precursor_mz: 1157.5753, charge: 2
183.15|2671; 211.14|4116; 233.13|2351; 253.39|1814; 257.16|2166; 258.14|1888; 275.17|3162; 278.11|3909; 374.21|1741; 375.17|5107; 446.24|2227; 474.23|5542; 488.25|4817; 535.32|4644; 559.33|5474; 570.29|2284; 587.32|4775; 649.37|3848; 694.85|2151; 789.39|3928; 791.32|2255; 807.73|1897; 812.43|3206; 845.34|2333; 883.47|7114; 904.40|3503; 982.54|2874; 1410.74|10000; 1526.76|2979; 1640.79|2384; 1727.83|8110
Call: LPYNVSDDPW(+31.99)LVAYNFLQK
Certainty: 85%
Alternatives: none
Formula: C109H156N24O32; Calculated mass: 2313.1317 Da; Precursor mass error: +1.9 ppm; Share of listed intensity explained: 84%; Protein's organism: Mus musculus; Measured neutral mass: 2313.136 Da
Fragment annotation:
* 1410.74 = y11
* 1727.83 = y14
* 883.47 = y7
* 474.23 = int. PYNV
* 559.33 = a5
* 375.17 = int. PYN
* 488.25 = b4
* 587.32 = b5
* 535.32 = y4
* 211.14 = b2
* 789.39 = b7
* 278.11 = int. YN
* 649.37 = y5
* 904.40 = b8
* 812.43 = y6
* 275.17 = y2
* 982.54 = y8
* 183.15 = a2
* 1640.79 = y13
* 570.29 = b5-NH3
* 257.16 = y2-H2O
* 258.14 = y2-NH3
* 374.21 = b3

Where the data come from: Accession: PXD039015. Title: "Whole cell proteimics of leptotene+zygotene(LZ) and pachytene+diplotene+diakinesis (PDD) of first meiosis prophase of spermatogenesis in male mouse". The analysed material came from Mus musculus. The digesting enzyme was trypsin. The spectra come from Q Exactive Plus, and fragmentation was by HCD.